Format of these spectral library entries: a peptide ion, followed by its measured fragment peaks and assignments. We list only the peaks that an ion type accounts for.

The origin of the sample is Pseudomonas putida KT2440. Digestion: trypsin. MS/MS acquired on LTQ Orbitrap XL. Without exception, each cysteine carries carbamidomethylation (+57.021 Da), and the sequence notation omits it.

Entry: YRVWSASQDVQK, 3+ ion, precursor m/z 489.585
129.10	56	y1-H2O
147.11	32	y1
159.09	42	immonium W
258.14	24	y2-NH3
275.17	10	y2
600.30	10	y5-NH3
605.32	11	b4
617.33	25	y5
674.33	41	b5-H2O
692.35	53	b5
704.36	100	y6
763.39	32	b6
Estimated probability: 0.99

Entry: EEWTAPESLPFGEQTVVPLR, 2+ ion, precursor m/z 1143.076
159.09	8	immonium W
175.12	4	y1
259.09	7	b2
385.26	33	y3
445.17	2	b3
484.33	11	y4
528.21	6	b4-H2O
599.25	11	b5-H2O
617.25	4	b5
834.95	12	y15^2
1242.68	83	y11
1355.76	7	y12
1442.79	9	y13
1668.90	100	y15
1739.90	7	y16
Estimated probability: 0.99

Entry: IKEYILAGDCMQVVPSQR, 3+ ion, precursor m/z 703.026
175.12	11	y1
244.13	11	y4^2
390.21	3	y3
470.24	2	y4-NH3
487.26	100	y4
534.30	2	b4
586.33	47	y5
647.37	6	b5
685.40	39	y6
760.46	3	b6
796.43	2	y7-NH3
813.46	20	y7
831.51	3	b7
1163.58	2	b10
Estimated probability: 0.99

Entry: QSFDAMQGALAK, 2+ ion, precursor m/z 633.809
101.07	55	a1
120.08	100	immonium F
129.10	26	y1-H2O
147.11	28	y1
198.09	7	b2-H2O
216.10	6	b2
218.15	31	y2
459.29	27	y5
461.17	40	b4-NH3
532.20	6	b5-NH3
587.35	23	y6
624.80	79	p-H2O^2
718.39	36	y7
789.43	44	y8
904.45	28	y9
1051.52	21	y10
Estimated probability: 0.99